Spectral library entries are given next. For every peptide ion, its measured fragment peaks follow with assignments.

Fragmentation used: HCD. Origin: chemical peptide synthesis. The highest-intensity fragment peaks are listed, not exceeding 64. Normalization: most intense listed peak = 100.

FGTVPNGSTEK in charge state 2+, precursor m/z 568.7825
120.081 / 10 = Imm-F
129.102 / 1 = y1-H2O
147.113 / 1 = y1
155.118 / 2
173.128 / 4 = int. TV-CO
177.103 / 2 = a2
201.124 / 2 = int. TV
205.097 / 7 = b2
240.134 / 3
260.140 / 3
262.119 / 2
278.150 / 1 = a3
288.134 / 19 = b3-H2O
306.145 / 20 = b3
333.191 / 2
359.208 / 19
366.679 / 11 = y7++
377.218 / 8 = a4
387.203 / 14 = b4-H2O
405.213 / 3 = b4
416.214 / 2 = y8++
457.735 / 1 = y9-H2O++
486.243 / 2 = y10-H2O++
521.256 / 3 = y5
559.778 / 6 = parent-H2O++
586.245 / 2 = int. PNGSTE
604.259 / 1
635.300 / 3 = y6
714.342 / 4 = y7-H2O
715.327 / 3 = y7-NH3
732.352 / 100 = y7
766.387 / 1
831.420 / 7 = y8
932.467 / 4 = y9
989.490 / 6 = y10
Match confidence: confident, 99%